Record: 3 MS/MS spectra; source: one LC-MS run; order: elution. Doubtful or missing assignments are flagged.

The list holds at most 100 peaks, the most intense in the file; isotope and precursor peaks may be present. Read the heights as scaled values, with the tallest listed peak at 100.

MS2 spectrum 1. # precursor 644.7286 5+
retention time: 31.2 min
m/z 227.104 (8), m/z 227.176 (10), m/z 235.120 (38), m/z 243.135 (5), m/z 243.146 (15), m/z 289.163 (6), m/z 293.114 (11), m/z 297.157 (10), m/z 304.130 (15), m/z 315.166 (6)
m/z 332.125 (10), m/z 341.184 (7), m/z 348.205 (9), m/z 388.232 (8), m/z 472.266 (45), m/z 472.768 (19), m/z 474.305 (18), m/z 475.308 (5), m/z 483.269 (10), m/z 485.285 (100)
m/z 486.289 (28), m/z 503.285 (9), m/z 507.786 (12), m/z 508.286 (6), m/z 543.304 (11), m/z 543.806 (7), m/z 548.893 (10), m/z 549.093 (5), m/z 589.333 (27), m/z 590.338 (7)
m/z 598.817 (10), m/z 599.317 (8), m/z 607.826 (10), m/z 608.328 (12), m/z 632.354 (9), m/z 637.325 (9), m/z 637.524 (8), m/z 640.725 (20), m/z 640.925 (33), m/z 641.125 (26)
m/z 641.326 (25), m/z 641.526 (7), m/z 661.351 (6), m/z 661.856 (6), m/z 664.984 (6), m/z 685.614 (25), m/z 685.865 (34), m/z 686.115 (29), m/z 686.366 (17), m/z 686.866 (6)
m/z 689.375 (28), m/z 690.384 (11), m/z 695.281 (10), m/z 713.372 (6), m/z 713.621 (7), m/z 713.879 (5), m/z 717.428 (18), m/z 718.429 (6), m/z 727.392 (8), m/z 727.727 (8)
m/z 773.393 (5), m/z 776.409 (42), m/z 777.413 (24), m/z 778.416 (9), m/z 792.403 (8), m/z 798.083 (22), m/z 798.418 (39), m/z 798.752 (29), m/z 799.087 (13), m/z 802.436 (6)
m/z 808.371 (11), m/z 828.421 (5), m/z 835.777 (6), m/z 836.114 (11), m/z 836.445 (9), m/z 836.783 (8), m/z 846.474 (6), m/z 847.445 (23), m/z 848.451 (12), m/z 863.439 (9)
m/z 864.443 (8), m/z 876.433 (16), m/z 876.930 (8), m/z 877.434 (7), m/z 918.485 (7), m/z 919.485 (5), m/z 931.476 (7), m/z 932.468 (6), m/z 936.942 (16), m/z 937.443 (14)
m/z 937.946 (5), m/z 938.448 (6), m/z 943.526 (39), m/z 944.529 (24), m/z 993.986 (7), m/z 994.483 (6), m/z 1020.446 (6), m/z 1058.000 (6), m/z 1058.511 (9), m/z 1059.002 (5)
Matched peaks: 474.305 = y4+, 589.333 = y5+ +D, 717.428 = y6+ +K, 846.474 = y7+ +E, 943.526 = y8+ +P, 472.266 = y8++, 507.786 = y9++ +A, 543.304 = y10++ +A, 607.826 = y11++ +E, 727.392 = y19+++, 798.083 = y21+++ +PD, 835.777 = y22+++ +I, 598.817 = y11-H2O++, 332.125 = b3-H2O+, 695.281 = b6-H2O+, 808.371 = b7-H2O+, 1020.446 = b9-H2O+, 936.942 = b16-H2O++, 1058.000 = b18-H2O++, 640.725 = parent-H2O^5, 640.925 = parent-NH3^5, 348.205 = PHI internal, 472.768 = y8++ M+1, 475.308 = y4+ M+1, 508.286 = y9++ M+1, 543.806 = y10++ M+1, 590.338 = y5+ M+1, 599.317 = y11-H2O++ M+1, 608.328 = y11++ M+1, 641.125 = parent-NH3^5 M+1, 641.326 = parent-NH3^5 M+2, 641.526 = parent-NH3^5 M+3, 718.429 = y6+ M+1, 727.727 = y19+++ M+1, 798.418 = y21+++ M+1, 798.752 = y21+++ M+2, 799.087 = y21+++ M+3, 836.114 = y22+++ M+1, 836.445 = y22+++ M+2, 836.783 = y22+++ M+3, 937.443 = b16-H2O++ M+1, 937.946 = b16-H2O++ M+2, 938.448 = b16-H2O++ M+3, 944.529 = y8+ M+1, 1058.511 = b18-H2O++ M+1
Candidate: EGYEPHIPDHLRPEYGLEAAPEKDTVVR with an M+2 precursor (confidence 90%)
Theoretical neutral mass: 3216.5840 Da | Protein: UV-stimulated scaffold protein A (UVSSA, Q2YD98) | Species: Homo sapiens

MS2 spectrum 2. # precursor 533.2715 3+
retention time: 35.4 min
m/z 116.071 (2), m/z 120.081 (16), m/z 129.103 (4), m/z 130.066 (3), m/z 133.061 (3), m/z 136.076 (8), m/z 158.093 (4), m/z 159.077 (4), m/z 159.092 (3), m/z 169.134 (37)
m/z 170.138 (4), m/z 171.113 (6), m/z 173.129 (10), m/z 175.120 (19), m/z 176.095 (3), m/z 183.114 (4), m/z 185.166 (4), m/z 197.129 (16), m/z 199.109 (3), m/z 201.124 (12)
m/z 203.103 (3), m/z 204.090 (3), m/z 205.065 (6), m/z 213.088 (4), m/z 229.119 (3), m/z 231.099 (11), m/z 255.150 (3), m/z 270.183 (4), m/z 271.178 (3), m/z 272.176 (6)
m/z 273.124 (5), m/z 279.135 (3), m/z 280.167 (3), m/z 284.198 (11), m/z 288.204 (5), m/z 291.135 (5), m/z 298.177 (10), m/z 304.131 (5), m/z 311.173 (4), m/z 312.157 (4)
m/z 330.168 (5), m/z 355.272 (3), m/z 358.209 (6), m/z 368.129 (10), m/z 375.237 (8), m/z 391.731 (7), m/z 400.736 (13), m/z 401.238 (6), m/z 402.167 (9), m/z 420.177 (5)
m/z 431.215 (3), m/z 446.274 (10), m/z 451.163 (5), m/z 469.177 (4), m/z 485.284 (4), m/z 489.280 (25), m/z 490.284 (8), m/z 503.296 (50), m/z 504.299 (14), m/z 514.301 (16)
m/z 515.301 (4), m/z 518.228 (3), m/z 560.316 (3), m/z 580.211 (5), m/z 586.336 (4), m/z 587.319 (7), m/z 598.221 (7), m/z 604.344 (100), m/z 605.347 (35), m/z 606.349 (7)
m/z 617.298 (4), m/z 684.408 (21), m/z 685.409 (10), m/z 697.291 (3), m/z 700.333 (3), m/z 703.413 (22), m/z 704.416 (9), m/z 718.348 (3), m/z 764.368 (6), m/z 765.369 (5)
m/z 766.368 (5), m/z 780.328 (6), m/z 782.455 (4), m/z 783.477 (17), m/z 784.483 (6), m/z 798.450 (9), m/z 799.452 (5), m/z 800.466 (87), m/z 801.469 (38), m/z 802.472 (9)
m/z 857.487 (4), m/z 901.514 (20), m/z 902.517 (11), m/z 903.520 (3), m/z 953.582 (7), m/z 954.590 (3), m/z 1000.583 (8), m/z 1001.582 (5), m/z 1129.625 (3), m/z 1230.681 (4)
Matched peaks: 175.120 = y1+ +R, 288.204 = y2+ +L, 375.237 = y3+ +S, 446.274 = y4+ +A, 503.296 = y5+ +G, 604.344 = y6+ +T, 703.413 = y7+ +V, 800.466 = y8+ +P, 400.736 = y8++, 901.514 = y9+ +T, 1000.583 = y10+ +V, 1129.625 = y11+ +E, 1230.681 = y12+ +T, 368.129 = b3+ +M(diox)GF, 469.177 = b4+ +T, 598.221 = b5+ +E, 697.291 = b6+ +V, 158.093 = y1-NH3+, 271.178 = y2-NH3+, 358.209 = y3-NH3+, 485.284 = y5-H2O+, 586.336 = y6-H2O+, 587.319 = y6-NH3+, 782.455 = y8-H2O+, 391.731 = y8-H2O++, 451.163 = b4-H2O+, 580.211 = b5-H2O+, 780.328 = b7-H2O+, 159.077 = TG internal, 169.134 = PV-CO internal, 171.113 = TP-CO internal, 173.129 = VT-CO internal, 183.114 = VT-H2O internal, 197.129 = PV internal, 199.109 = TP internal, 201.124 = VT internal, 203.103 = TE-CO internal, 213.088 = TE-H2O internal, 229.119 = EV internal, 231.099 = TE internal, 280.167 = VTP-H2O internal, 298.177 = VTP internal, 312.157 = TEV-H2O internal, 330.168 = TEV internal, 431.215 = TEVT internal, 120.081 = imm. F, 170.138 = PV-CO internal M+1, 401.238 = y8++ M+1, 504.299 = y5+ M+1, 605.347 = y6+ M+1, 606.349 = y6+ M+2, 704.416 = y7+ M+1, 801.469 = y8+ M+1, 802.472 = y8+ M+2, 902.517 = y9+ M+1, 903.520 = y9+ M+2, 1001.582 = y10+ M+1
Candidate: M(diox)GFTEVTPVTGASLR (confidence 85%)
Theoretical neutral mass: 1596.7818 Da | Protein: Double-stranded RNA-specific adenosine deaminase (ADAR, P55265) | Species: Homo sapiens

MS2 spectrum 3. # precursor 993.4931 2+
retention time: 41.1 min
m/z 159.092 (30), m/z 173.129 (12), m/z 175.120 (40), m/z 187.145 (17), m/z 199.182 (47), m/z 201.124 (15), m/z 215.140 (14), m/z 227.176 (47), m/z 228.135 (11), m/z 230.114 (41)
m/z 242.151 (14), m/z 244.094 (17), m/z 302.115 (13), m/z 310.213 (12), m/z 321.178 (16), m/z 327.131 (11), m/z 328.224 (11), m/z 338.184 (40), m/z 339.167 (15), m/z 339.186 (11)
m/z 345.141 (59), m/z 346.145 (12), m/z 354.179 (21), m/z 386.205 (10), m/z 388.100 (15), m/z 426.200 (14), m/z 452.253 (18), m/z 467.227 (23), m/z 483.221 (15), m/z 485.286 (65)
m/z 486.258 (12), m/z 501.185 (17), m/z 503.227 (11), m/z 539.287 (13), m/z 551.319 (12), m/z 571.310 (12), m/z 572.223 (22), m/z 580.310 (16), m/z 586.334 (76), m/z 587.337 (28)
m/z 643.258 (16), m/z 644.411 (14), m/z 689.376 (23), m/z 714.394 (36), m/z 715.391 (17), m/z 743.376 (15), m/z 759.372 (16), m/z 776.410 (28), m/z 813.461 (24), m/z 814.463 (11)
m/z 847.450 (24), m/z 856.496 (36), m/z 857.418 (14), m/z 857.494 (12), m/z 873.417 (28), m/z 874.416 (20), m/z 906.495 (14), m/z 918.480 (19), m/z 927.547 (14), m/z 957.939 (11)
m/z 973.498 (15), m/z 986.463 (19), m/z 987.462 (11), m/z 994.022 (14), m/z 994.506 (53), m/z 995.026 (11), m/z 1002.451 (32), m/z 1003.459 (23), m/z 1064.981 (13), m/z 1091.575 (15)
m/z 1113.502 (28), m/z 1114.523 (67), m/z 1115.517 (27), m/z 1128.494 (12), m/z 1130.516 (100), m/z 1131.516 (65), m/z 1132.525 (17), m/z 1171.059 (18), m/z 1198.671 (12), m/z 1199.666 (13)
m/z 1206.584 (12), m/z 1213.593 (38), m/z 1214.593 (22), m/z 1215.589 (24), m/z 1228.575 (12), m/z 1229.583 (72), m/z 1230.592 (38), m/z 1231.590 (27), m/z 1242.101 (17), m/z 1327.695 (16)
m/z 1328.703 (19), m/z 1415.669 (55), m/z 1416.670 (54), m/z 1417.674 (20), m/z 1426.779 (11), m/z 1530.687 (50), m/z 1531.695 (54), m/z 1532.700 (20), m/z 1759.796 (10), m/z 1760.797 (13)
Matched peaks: 175.120 = y1+ +R, 338.184 = y2+ +Y, 467.227 = y3+ +E, 580.310 = y4+ +L, 743.376 = y5+ +Y, 857.418 = y6+ +N, 986.463 = y7+ +E, 1114.523 = y8+ +Q, 1213.593 = y9+ +V, 1415.669 = y10+ +W(ox), 1530.687 = y11+ +D, 1759.796 = y13+ +TQ, 227.176 = b2+ +LL, 328.224 = b3+ +T, 571.310 = b5+ +QD, 310.213 = b3-H2O+, 199.182 = a2+, 327.131 = TQD-H2O internal, 345.141 = TQD internal, 159.092 = imm. W, 339.186 = y2+ M+1, 346.145 = TQD internal M+1, 987.462 = y7+ M+1, 1115.517 = y8+ M+1, 1214.593 = y9+ M+1, 1215.589 = y9+ M+2, 1416.670 = y10+ M+1, 1417.674 = y10+ M+2, 1531.695 = y11+ M+1, 1532.700 = y11+ M+2, 1760.797 = y13+ M+1
Candidate: LLTQDW(ox)VQENYLEYR (confidence 65%)

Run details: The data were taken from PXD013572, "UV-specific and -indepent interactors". This one is from Homo sapiens. The study defines how the transcription-coupled repair complex (CSB, CSA, UVSSA, TFIIH) assembles on DNA damage-stalled RNA polymerase II, using isogenic knockout U2OS cells. Label-free mass spectrometry of chromatin pull-downs identified UV-specific and UV-independent interactors of UVSSA, comparing UV-irradiated with mock-treated cells in four biological replicates. The runs here are all from UV-irradiated cells. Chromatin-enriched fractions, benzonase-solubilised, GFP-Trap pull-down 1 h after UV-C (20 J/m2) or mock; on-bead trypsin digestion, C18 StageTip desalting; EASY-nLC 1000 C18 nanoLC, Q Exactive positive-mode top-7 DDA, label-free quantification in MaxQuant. The sample: strain: U2OS Flp-In/T-REx; material: cells, chromatin-enriched fraction; treatment: UV-C irradiation; dose: 20 J/m2; time: 1 h after UV; medium: DMEM with 10% fetal bovine serum. Digestion of the proteins employed trypsin. Mass spectrometer Q Exactive, fragmentation HCD.